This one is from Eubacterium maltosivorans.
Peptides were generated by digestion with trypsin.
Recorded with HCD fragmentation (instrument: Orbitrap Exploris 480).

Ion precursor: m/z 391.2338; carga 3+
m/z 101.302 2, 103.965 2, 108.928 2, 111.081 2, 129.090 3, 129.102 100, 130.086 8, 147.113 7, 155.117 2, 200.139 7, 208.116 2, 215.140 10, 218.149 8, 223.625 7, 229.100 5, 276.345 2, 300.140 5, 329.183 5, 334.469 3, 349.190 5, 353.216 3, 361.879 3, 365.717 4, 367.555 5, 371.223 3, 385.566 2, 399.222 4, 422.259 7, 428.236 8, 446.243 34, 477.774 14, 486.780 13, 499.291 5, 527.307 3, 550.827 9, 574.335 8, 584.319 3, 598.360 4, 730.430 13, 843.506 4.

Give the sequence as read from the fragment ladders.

Converting the precursor at m/z 391.2338 (3+) to neutral mass gives 1170.680 Da.

y fragments, read from the C-terminus, starting with one water and one proton (19.018):
y1 147.113: +128.095 = K
y2 218.149: +71.036 = A
y3 349.190: +131.041 = M
y4 446.243: +97.053 = P
y5 574.335: +128.092 = K
y ion 730.430: +156.095 = a gap that fits R, or G + V (order open)
y ion 843.506: +113.076 = L/I
From the end of the y ladder to the whole peptide (MH+): 328.18 = residues not identified by this step

b ions, from the N-terminus, starting at a proton (1.007):
b2 200.139: +199.132 = a gap that fits A + K (order open)
b3 329.183: +129.044 = E
b5 499.291: +170.108 = a gap that fits A + V, or G + L/I (order open)
b6 598.360: +99.069 = V

Given the precursor mass, the b ion at 499.291 and the y ion at 730.430 break bonds that are 57.03 apart: G

Putting the steps together: {199.132}ELGVKPMAK. This is not a full sequence. I and L are not distinguished.

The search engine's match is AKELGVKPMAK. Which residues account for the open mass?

AK weighs 199.132, for the gap of 199.132.
Whole peptide: calculated 1170.679 Da, measured 1170.680.

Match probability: 99%
Peak labels: {"y1-H2O": 129.102, "y1-NH3": 130.086, "y1": 147.113, "b2": 200.139, "y2": 218.149, "y4++": 223.625, "int PM": 229.100, "int PMA": 300.140, "b3": 329.183, "y3": 349.190, "y7++": 365.717, "y10+++": 367.555, "int ELGV": 399.222, "y8++": 422.259, "y4": 446.243, "b9++": 477.774, "y9++": 486.780, "b5": 499.291, "y10++": 550.827, "y5": 574.335, "b6": 598.360, "y7": 730.430, "y8": 843.506}